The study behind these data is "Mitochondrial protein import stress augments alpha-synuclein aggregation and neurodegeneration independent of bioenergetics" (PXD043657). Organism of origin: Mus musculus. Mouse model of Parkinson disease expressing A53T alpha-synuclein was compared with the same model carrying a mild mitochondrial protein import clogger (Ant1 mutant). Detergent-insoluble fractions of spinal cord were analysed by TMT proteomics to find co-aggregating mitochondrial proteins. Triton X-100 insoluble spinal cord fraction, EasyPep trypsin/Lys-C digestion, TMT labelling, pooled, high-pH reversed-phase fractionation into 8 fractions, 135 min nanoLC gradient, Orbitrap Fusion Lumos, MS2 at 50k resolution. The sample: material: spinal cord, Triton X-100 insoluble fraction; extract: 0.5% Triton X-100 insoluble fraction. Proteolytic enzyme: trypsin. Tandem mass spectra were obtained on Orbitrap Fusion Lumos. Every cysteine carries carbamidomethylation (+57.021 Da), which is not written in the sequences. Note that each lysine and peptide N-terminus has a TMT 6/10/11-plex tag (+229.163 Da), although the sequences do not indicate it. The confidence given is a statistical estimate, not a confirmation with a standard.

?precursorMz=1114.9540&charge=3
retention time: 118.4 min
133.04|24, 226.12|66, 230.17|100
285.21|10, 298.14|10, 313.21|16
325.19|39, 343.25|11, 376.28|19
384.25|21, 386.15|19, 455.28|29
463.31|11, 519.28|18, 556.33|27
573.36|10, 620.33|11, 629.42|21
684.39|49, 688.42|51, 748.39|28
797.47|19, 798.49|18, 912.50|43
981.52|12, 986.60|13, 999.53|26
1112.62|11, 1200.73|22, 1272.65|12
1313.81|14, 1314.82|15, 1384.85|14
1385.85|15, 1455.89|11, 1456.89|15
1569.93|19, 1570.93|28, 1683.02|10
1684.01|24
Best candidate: M[Oxidation]AATQIDSLCPQVINAALTLAARPQSK
Est. probability: 0.99
Modified residues: oxidation on M1; Calculated monoisotopic mass: 3341.8205 Da; Precursor mass error: +5.9 ppm; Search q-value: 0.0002; Protein: Catenin alpha-2 (Ctnna2, Q61301); Species: Mus musculus; Observed mass: 3341.840 Da; Order taken from the database: M1-A3, I6-V13, T19-L20, A21-R23, P24-Q25
Ion assignments:
immonium C(cam)	133.04
tag ion	230.17
internal-PQV	325.19
y1	376.28
b2-CH4SO	384.25
internal-CPQ	386.15
b3-CH4SO	455.28
y2	463.31
b3	519.28
b4-CH4SO	556.33
y3-H2O	573.36
b4	620.33
b5-CH4SO	684.39
y4	688.42
b5	748.39
b6-CH4SO	797.47
b7-CH4SO	912.50
y7	986.60
b8-CH4SO	999.53
b9-CH4SO	1112.62
y9	1200.73
b10-CH4SO	1272.65
y10	1313.81
y10 isotope	1314.82
y11	1384.85
y11 isotope	1385.85
y12	1455.89
y12 isotope	1456.89
y13	1569.93
y13 isotope	1570.93
y14	1683.02